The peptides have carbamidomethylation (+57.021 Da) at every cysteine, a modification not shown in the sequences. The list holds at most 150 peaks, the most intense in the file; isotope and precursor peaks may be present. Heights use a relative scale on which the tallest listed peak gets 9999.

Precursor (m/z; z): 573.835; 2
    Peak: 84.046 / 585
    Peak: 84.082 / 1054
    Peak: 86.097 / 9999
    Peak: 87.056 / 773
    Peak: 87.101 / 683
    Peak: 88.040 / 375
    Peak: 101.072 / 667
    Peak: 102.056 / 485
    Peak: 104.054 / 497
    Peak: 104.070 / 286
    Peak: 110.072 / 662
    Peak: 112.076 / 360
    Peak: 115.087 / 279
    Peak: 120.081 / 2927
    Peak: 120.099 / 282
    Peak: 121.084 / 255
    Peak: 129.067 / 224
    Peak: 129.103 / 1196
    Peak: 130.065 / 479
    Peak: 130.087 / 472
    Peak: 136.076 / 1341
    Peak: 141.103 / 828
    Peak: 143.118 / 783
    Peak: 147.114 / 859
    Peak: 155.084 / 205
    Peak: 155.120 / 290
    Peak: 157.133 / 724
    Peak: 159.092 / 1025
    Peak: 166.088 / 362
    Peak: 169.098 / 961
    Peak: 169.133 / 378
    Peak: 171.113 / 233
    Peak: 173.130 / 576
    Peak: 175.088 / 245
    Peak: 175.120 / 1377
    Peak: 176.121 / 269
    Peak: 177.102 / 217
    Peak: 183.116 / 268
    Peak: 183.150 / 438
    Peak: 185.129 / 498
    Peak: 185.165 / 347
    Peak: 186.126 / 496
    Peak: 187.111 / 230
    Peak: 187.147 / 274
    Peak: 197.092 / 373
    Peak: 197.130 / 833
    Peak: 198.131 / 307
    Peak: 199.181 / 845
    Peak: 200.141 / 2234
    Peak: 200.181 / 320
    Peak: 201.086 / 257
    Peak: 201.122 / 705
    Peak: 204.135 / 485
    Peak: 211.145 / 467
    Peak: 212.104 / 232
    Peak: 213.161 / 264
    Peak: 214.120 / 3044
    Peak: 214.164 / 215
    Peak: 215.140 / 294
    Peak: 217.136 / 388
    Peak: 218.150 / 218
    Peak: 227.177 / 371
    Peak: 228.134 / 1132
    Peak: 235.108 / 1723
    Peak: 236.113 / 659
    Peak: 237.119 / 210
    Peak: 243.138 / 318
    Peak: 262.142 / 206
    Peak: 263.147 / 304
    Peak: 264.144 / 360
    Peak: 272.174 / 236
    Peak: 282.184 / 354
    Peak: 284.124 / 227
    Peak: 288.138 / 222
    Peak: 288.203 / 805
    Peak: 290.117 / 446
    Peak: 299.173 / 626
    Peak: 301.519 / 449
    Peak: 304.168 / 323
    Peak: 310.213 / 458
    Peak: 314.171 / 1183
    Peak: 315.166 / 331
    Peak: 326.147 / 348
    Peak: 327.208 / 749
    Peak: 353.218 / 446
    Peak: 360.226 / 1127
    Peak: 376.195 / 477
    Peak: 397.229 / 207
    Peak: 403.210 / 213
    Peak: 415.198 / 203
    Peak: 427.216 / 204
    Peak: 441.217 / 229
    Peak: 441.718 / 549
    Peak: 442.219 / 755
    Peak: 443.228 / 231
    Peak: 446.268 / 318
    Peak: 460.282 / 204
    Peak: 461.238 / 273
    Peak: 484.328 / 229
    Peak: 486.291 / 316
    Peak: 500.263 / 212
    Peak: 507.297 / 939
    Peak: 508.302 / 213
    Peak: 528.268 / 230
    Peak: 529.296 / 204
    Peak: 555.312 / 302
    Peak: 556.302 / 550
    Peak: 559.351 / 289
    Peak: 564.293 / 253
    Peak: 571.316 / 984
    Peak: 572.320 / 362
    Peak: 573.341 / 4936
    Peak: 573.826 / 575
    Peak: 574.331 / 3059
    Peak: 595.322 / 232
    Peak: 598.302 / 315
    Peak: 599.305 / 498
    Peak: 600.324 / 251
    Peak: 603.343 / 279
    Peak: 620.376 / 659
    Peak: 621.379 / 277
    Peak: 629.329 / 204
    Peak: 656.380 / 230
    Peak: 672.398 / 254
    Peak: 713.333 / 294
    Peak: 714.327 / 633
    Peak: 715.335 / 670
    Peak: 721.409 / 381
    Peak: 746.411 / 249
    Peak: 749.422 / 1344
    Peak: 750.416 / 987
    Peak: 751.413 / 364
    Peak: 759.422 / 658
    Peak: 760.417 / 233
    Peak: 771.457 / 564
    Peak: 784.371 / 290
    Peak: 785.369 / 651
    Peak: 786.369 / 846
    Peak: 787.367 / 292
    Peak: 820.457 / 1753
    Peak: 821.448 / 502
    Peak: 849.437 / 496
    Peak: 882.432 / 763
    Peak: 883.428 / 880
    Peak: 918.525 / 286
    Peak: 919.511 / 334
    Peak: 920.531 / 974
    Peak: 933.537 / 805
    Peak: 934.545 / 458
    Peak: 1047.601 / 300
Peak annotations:
147.114,y1
204.135,y2
360.226,y3
507.297,y4
620.376,y5
749.422,y6
820.457,y7
933.537,y8
1047.601,y9
214.120,b2
327.208,b3
129.103,y1-H2O
130.087,y1-NH3
187.111,y2-NH3
603.343,y5-NH3
197.092,b2-NH3
186.126,a2
299.173,internal NLA
314.171,internal LAE
461.238,internal AELF
84.046,imm(E-H2O)
84.082,imm(K-NH3)
86.097,imm(L/I)
87.056,imm(N)
102.056,imm(E)
120.081,imm(F)
87.101,imm(L/I) iso1
121.084,imm(F) iso1
508.302,y4 iso1
621.379,y5 iso1
934.545,y8 iso1
Proposed peptide: VNLAELFK[Formyl]GK
Match probability: 0.90
Other possibilities: none found
Modifications: formylation on K8 | Calculated monoisotopic mass: 1145.6445 Da | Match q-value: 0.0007 | Source protein: Peroxiredoxin-5, mitochondrial (PRDX5, P30044) | Position in protein: 76-85 | Residues the ladder does not order: none

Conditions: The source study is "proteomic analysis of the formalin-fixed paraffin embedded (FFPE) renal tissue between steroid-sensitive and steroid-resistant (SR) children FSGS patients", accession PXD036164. The sample originates from Homo sapiens. Experimental condition: material: kidney biopsy, formalin-fixed paraffin-embedded; clinical group: focal segmental glomerulosclerosis (children). The digestion used trypsin. Mass spectrometer: Q Exactive HF. Fragmentation method: HCD.